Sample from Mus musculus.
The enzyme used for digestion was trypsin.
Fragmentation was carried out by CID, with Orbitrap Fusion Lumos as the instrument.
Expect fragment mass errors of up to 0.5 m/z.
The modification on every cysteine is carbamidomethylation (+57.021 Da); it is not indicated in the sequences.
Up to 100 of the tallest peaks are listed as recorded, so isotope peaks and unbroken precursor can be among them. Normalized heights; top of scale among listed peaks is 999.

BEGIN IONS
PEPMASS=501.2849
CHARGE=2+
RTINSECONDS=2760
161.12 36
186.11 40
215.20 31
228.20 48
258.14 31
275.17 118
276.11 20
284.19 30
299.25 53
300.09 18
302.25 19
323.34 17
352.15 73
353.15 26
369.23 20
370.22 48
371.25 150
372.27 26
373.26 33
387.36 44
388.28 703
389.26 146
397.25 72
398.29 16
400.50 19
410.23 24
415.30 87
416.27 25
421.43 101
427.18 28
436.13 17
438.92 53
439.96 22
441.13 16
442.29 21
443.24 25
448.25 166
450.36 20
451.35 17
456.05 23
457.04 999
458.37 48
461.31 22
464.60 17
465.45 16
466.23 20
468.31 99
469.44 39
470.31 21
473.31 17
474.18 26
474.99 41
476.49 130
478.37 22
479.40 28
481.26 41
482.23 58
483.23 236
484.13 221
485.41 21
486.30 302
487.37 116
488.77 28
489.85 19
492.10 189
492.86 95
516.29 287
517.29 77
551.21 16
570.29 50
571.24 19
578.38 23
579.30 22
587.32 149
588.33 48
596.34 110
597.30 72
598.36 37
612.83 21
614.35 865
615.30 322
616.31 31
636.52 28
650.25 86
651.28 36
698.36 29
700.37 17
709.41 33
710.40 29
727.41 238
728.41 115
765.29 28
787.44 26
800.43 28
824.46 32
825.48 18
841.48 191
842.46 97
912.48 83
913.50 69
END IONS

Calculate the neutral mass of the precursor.
It comes to 1000.555 Da, via (m/z − 1.00728) × 2.

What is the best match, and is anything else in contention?
ITSLAQLNAA [99%]

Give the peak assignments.
161.12,y2
215.20,b2
258.14,y3-17
275.17,y3
284.19,b3-18
370.22,y4-18
371.25,y4-17
372.27,y4-17+i
387.36,a4
388.28,y4
389.26,y4+i
397.25,b4-18
398.29,b4-18+i
415.30,b4
416.27,b4+i
468.31,b5-18
469.44,b5-18+i
486.30,b5
487.37,b5+i
492.10,p-18(2+)
516.29,y5
517.29,y5+i
570.29,y6-17
571.24,y6-17+i
587.32,y6
588.33,y6+i
596.34,b6-18
614.35,b6
615.30,b6+i
709.41,b7-18
727.41,b7
728.41,b7+i
787.44,y8
824.46,b8-17
825.48,b8-17+i
841.48,b8
842.46,b8+i
912.48,b9